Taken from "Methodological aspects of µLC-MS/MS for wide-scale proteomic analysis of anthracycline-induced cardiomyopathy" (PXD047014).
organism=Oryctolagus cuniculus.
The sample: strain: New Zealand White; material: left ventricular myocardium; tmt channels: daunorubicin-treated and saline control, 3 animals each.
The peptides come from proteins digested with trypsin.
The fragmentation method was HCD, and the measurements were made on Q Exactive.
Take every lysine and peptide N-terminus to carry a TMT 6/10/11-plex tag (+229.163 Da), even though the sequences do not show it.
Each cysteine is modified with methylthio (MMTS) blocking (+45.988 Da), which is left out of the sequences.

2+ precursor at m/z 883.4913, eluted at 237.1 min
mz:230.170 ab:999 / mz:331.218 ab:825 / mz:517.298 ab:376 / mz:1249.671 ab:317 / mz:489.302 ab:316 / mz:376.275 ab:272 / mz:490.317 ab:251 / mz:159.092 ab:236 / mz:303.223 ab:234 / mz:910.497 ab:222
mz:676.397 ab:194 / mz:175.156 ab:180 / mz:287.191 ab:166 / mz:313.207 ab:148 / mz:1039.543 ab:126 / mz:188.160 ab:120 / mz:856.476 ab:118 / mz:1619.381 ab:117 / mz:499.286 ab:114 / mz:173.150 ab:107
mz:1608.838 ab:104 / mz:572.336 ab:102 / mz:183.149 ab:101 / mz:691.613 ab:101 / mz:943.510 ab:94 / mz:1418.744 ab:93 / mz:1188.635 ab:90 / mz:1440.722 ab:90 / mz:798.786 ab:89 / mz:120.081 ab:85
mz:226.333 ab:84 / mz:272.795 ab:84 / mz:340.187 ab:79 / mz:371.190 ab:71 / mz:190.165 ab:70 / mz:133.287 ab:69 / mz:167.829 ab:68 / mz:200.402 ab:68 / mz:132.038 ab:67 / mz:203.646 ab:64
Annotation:
376.275,y1
490.317,y2
676.397,y3
910.497,y5
1039.543,y6
1249.671,y8
331.218,b1
517.298,b2
856.476,b5
943.510,b6
1418.744,y9-17
499.286,b2-18
303.223,a1
489.302,a2
340.187,int(PLE)
120.081,imm(F)
159.092,imm(W)
230.170,cleaved tag
Call: TWPLESFWNK
Certainty: confident
Could also be: none in contention
Mods: only the fixed ones | Precursor mass error: +4.3 ppm | Bond coverage: 8 of 9 | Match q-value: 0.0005 | Precursor neutral mass: 1764.968 Da